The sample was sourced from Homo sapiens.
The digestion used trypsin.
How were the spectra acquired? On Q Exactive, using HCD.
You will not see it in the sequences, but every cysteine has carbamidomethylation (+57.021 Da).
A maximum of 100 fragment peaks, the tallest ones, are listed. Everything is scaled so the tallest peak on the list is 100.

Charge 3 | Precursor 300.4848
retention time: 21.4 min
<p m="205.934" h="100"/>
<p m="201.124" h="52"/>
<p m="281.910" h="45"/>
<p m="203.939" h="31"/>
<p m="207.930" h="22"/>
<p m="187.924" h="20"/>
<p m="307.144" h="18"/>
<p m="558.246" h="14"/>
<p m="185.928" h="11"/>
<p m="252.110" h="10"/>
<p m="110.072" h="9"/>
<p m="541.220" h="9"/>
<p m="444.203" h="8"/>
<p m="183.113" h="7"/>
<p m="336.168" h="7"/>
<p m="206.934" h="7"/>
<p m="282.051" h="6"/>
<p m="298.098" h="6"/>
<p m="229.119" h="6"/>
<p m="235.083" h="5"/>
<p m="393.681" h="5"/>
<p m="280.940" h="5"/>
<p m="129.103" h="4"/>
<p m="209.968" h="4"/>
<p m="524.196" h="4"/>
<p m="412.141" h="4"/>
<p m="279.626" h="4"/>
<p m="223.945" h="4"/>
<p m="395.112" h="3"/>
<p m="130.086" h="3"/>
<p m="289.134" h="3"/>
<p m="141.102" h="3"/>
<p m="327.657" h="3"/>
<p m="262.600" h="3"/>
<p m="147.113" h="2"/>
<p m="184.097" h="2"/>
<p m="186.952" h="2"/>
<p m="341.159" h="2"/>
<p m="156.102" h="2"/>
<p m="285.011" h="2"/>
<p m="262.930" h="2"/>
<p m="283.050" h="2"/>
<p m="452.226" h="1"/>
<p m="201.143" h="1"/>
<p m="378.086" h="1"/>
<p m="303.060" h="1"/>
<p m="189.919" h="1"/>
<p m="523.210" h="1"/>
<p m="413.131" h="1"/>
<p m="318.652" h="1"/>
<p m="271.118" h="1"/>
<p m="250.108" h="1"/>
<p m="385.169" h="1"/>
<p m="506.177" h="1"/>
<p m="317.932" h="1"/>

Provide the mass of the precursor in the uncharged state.
That works out to 898.433 Da: (m/z − 1.00728) × 3.

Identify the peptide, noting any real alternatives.
IDLNHCK - secure

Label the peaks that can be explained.
110.072 immonium H, 129.103 y1-18, 130.086 y1-17, 147.113 y1, 201.124 a2, 229.119 b2, 279.626 y4^2, 289.134 y2-18, 307.144 y2, 327.657 y5-17^2, 336.168 y5^2, 385.169 y6-17^2, 393.681 y6^2, 412.141 NHC internal, 444.203 y3, 541.220 y4-17, 558.246 y4

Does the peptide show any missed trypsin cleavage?
Missed cleavages: none.

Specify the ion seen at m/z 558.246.
m/z 558.246, ion y4, the last 4 residues (NHCK), charge 1+.

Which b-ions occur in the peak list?
b2.